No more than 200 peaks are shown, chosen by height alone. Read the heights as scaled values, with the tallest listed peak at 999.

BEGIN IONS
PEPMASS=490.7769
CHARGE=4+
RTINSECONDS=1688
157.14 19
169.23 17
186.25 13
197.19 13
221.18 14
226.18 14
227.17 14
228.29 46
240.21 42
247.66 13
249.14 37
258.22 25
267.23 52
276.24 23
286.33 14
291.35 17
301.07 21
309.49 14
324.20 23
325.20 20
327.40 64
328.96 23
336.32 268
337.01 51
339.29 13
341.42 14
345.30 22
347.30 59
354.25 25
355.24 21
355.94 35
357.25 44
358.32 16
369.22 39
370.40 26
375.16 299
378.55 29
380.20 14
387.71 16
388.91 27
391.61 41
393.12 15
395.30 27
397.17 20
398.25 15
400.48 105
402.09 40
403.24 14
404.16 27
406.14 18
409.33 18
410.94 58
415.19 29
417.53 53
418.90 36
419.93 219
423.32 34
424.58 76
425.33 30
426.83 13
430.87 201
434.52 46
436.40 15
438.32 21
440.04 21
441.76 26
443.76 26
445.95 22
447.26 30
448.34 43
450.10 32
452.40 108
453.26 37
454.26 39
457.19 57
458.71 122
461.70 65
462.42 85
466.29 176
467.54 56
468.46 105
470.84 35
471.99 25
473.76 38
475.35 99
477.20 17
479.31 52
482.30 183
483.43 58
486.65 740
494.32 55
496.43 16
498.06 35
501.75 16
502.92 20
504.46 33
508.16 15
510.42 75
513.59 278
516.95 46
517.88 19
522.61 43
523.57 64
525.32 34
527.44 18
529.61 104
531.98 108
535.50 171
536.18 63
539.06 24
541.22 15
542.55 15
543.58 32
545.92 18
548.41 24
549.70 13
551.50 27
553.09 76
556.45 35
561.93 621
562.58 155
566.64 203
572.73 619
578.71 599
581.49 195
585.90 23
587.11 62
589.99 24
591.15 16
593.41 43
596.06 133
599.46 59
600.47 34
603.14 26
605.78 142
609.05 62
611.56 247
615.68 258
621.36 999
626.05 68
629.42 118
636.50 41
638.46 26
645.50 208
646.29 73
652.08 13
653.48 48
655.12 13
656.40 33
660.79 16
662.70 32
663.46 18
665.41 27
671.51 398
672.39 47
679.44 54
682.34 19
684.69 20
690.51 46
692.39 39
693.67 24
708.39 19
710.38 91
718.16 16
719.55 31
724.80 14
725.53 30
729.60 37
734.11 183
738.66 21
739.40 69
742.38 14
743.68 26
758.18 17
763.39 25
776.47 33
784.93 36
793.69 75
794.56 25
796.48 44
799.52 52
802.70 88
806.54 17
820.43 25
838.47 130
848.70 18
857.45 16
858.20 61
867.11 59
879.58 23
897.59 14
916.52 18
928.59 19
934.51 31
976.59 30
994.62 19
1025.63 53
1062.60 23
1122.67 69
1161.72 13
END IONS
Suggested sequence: VKEHSEKPPEKPVKAEK [0.99]
Calculated monoisotopic mass: 1959.0789 Da; Precursor error: -0.2 ppm; Intensity explained: 48%; Protein: Microtubule-associated protein 1A isoform X1 (MAP1A, A0ABM5EWX5); Organism: Pogona vitticeps; Measured neutral mass: 1959.078 Da; Stretches of unproven order: S5-E6, P9-E10, P12-V13
Annotated peaks: y(16)+++ (621.36), precursor-H2O++++ (486.65), y(10)++ (561.93), y(15)+++ (578.71), y(6) (671.51), y(10)+++ (375.16), y(9)++ (513.59), y(6)++ (336.32), b(7)++ (419.93), b(11)++ (645.50), b(11)+++ (430.87), b(10)++ or b(5) (581.49), y(13)++ (734.11), a(4) (466.29), y(14)+++ (535.50), b(16)+++ (605.78), b(7) (838.47), b(8)++ (468.46), y(7)++ (400.48), y(4) (475.35), b(6) (710.38), y(14)++ (802.70), y(10) (1122.67), y(3) (347.30), b(4) (494.32), y(9) (1025.63), y(7) (799.52), y(6) iso1 (672.39), b(2) (228.29), b(3) (357.25), y(2) (276.24)

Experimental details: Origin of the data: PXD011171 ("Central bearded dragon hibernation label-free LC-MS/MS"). Sample: Pogona vitticeps. Digestion: trypsin. Data were collected on Orbitrap Fusion Lumos. Low-resolution MS/MS; allow 0.5 m/z on fragment masses.